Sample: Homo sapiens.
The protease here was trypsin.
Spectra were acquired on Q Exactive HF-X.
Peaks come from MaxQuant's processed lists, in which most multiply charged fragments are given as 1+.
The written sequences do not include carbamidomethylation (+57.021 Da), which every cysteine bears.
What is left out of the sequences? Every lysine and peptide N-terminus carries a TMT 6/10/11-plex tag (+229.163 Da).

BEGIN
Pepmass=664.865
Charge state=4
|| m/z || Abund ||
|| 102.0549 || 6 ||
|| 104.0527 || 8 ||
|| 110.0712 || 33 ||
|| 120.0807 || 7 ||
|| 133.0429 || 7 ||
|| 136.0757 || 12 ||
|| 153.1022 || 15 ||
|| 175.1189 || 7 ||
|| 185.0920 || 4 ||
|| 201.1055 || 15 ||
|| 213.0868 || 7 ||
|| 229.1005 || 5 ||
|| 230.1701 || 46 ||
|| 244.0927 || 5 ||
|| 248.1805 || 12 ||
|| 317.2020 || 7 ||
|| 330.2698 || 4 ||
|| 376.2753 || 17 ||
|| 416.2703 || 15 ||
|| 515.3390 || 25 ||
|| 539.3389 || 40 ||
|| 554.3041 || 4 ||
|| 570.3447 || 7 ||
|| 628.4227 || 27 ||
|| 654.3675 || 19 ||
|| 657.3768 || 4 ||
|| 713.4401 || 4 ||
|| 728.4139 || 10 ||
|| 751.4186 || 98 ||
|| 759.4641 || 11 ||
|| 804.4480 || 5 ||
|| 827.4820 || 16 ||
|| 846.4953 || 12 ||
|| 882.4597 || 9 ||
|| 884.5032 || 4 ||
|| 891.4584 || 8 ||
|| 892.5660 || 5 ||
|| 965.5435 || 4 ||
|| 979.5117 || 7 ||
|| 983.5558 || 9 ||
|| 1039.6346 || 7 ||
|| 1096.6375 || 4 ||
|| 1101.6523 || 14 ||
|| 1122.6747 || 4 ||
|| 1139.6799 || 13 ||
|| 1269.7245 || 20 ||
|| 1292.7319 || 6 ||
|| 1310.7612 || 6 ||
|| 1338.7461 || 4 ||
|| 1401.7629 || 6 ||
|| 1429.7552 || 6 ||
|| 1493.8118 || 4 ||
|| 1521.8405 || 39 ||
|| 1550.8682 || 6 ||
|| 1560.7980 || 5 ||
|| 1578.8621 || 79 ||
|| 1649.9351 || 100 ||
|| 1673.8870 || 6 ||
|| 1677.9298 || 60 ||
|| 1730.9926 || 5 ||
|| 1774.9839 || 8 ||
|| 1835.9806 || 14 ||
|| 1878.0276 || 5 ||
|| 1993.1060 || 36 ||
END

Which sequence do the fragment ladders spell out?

Taking the precursor at m/z 664.865 with its charge of 4+, we get a neutral mass of 2655.431 Da.

y series, reading in from the C-terminus, initial value water plus a proton (19.018):
y2 539.3389: +520.3211 = tentatively K(+229.16) + Y, order unknown
y3 654.3675: +115.0286 = D
y4 751.4186: +97.0511 = P
y5 882.4597: +131.0411 = M
y6 979.5117: +97.0520 = P
y(n) 1560.7980: +581.2863 = a gap that this step does not resolve
y(n) 1673.8870: +113.0890 = L/I
Last y ion to MH+: 982.55 = a gap that this step does not resolve

With a proton (1.007) as the starting point, the b ladder from the N-terminus reads:
b1 317.2020: +316.1947 = S with the terminal +229.16
b2 416.2703: +99.0683 = V
b3 515.3390: +99.0687 = V
b4 628.4227: +113.0837 = L/I
b5 759.4641: +131.0414 = M
b6 846.4953: +87.0312 = S
b7 983.5558: +137.0605 = H
b8 1096.6375: +113.0817 = L/I
b(n) 1521.8405: +425.2030 = a gap that this step does not resolve
b(n) 1578.8621: +57.0216 = G
b(n) 1677.9298: +99.0677 = V
b(n) 1774.9839: +97.0541 = P

So far the sequence reads SVVLMSHL[gap 425.2030]GVPMPD[gap 520.3211], with masses in place of the unread parts. Each L may be isoleucine.

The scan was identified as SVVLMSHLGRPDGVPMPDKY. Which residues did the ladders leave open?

425.2030 Da is GRPD, whose residues add up to 425.202.
520.3211 Da is K[+229.1629]Y, whose residues add up to 520.321.
Peptide mass: 2655.428 Da (calculated).

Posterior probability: 0.99
Peak identities: 104.0527 (imm(M)); 110.0712 (imm(H)); 136.0757 (imm(Y)); 185.0920 (int(PD-CO)); 201.1055 (int(PM-CO)); 213.0868 (int(PD)); 229.1005 (int(PM)); 230.1701 (intact tag); 317.2020 (b1); 416.2703 (b2); 515.3390 (b3); 539.3389 (y2); 570.3447 (int(PDK)); 628.4227 (b4); 654.3675 (y3); 751.4186 (y4); 759.4641 (b5); 846.4953 (b6); 882.4597 (y5); 965.5435 (b7-H2O); 979.5117 (y6); 983.5558 (b7); 1096.6375 (b8); 1292.7319 (b10-NH3); 1521.8405 (b12); 1550.8682 (a13); 1560.7980 (y12); 1578.8621 (b13); 1649.9351 (a14); 1673.8870 (y13); 1677.9298 (b14); 1774.9839 (b15)